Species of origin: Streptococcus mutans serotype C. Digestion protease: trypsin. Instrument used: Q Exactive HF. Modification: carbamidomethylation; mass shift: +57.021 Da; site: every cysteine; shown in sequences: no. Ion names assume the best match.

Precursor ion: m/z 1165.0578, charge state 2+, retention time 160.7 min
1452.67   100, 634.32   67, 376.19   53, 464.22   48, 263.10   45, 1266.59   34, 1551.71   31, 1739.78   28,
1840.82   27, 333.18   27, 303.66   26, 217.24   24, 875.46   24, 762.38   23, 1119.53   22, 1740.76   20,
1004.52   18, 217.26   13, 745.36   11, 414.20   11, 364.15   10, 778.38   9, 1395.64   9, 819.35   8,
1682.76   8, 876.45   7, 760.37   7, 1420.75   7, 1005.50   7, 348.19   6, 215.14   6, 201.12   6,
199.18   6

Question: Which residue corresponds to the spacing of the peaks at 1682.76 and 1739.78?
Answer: Here the gap is 57.02, a match for glycine (G) with its residue mass of 57.02.

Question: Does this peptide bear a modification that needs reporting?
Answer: No modification to report.

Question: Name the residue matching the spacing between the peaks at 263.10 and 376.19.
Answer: For a gap of 113.09, the match is leucine or isoleucine (L/I), with residue mass 113.08.

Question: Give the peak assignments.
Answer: 333.18 y3 +GEK; 464.22 y4 +M; 634.32 y6 +GI; 762.38 y7 +Q; 875.46 y8 +L; 1004.52 y9 +E; 1119.53 y10 +D; 1266.59 y11 +F; 1395.64 y12 +E; 1452.67 y13 +G; 1551.71 y14 +V; 1682.76 y15 +M; 1739.78 y16 +G; 1840.82 y17 +T; 263.10 b2 +FD; 376.19 b3 +L; 778.38 b7; 745.36 y7-NH3; 760.37 b7-H2O; 348.19 a3; 215.14 int. LT

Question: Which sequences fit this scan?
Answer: FDLLTGMVGEFDELQGIMGEK - 99%

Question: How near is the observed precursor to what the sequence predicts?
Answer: m/z (calc) = 1165.0582; error = -0.3 ppm.

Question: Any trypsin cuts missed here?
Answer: No missed cleavages.

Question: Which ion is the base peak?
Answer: m/z 1452.67 represents y13, namely the last 13 residues (GEFDELQGIMGEK), charge 1+.

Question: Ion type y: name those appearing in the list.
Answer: y3, y4, y6, y7, y8, y9, y10, y11, y12, y13, y14, y15, y16 and y17.